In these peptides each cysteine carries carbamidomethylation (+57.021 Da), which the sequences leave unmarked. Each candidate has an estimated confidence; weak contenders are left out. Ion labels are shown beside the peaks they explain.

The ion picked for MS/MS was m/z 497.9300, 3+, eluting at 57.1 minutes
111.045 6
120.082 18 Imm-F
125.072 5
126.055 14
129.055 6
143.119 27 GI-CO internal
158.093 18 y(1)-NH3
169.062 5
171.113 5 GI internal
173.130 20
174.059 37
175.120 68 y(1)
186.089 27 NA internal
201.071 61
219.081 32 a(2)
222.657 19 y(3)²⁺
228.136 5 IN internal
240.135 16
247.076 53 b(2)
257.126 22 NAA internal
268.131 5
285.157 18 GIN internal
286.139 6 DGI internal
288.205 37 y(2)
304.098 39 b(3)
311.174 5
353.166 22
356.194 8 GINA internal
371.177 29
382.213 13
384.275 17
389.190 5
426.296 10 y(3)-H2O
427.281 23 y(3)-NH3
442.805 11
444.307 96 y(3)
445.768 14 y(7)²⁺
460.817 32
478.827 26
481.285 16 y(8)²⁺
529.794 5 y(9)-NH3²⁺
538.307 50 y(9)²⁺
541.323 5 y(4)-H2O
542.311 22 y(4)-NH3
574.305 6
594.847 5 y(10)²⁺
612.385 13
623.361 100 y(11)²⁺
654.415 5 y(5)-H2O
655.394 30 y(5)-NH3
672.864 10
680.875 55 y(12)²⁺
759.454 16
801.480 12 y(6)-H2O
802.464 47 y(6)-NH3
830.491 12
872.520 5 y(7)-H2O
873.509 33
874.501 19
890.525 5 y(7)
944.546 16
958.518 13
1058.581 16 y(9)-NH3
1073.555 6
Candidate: MDGINAAFLDRIR
Assignment confidence: very high, 99%
Mods: none | Precursor mass error: +1.2 ppm | Explained intensity: 66% | Cleavages seen: 9 of 12 | From protein: Endonuclease/exonuclease/phosphatase family domain-containing protein 1 (EEPD1, Q7L9B9) | Protein's organism: Homo sapiens | Observed mass: 1490.768 Da | Order not shown by the fragments: A7-D10

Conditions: Species sampled: Homo sapiens. enzyme=trypsin. Fragmentation was done with HCD.